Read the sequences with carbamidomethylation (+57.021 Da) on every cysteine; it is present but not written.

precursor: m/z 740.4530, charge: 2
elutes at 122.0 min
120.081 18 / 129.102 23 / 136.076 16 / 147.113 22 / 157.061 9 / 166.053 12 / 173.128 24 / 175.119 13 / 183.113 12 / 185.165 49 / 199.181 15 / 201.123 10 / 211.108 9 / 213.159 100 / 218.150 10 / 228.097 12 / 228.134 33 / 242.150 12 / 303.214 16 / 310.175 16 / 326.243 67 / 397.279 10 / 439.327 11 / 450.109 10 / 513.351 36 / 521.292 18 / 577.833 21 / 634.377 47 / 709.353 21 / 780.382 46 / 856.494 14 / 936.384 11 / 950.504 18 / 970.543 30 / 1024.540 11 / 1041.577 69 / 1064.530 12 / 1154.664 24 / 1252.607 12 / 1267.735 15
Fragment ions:
* 213.159 = b2
* 1041.577 = y9
* 326.243 = b3
* 185.165 = a2
* 634.377 = y11^2+
* 513.351 = y4
* 970.543 = y8
* 1154.664 = y10
* 129.102 = y1-H2O
* 147.113 = y1
* 577.833 = y10^2+
* 521.292 = y9^2+
* 303.214 = y2
* 1267.735 = y11
* 856.494 = y7
* 439.327 = b4
* 397.279 = internal-VLIA
Peptide call: LVLIANNTQPIRK
Estimated confidence: confident
Modified residues: none
Chemical formula: C66H118N20O18
Monoisotopic mass: 1478.8933 Da
Share of listed intensity explained: 61%
Protein match: Large ribosomal subunit protein eL30 (TRIADDRAFT_64110, B3S295)
Neutral mass: 1478.891 Da
Order taken from the database: L1-V2, N7-Q9, P10-I11

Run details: The sample originates from Trichoplax sp. H2. Recorded for this sample: material: whole animals. Proteolysis was carried out with trypsin. Instrument: Q Exactive (fragmentation by HCD).